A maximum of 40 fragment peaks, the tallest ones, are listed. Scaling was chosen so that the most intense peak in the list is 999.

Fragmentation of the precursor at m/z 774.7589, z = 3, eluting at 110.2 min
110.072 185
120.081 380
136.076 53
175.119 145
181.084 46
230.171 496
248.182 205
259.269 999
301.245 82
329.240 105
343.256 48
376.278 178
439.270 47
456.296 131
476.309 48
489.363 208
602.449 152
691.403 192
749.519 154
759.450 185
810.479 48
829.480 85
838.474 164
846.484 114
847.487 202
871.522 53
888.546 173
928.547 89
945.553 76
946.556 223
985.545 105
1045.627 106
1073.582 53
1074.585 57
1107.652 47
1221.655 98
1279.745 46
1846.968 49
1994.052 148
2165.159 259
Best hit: (+229.16)-VFGGTFFVFSDYLRPAIR as its M+1 isotope - toss-up, 40%
Observed mass: 2321.255 Da (M+1 peak)
Peak annotations: {"whole tag": 230.171, "imm(F)": 120.081, "b5": 691.403, "y7": 888.546, "b6": 838.474, "y1": 175.119, "y4": 456.296, "b7": 985.545, "b1": 329.240, "a1": 301.245, "y9-NH3 13C": 1074.585, "y7-NH3": 871.522, "y9-NH3": 1073.582, "imm(Y)": 136.076, "a6": 810.479, "b2": 476.309, "y4-NH3": 439.270}

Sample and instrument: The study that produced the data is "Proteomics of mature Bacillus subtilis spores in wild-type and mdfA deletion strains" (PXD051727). The sample was sourced from Bacillus subtilis PY79. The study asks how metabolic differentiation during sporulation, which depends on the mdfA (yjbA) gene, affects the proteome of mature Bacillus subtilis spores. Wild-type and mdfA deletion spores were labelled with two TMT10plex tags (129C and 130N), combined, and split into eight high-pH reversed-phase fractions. Sample conditions: strain: PY79; material: mature spores; extract: high pH reversed-phase peptide fraction; fraction: 8. Digestion was done with trypsin. The peptides were measured on Orbitrap Fusion.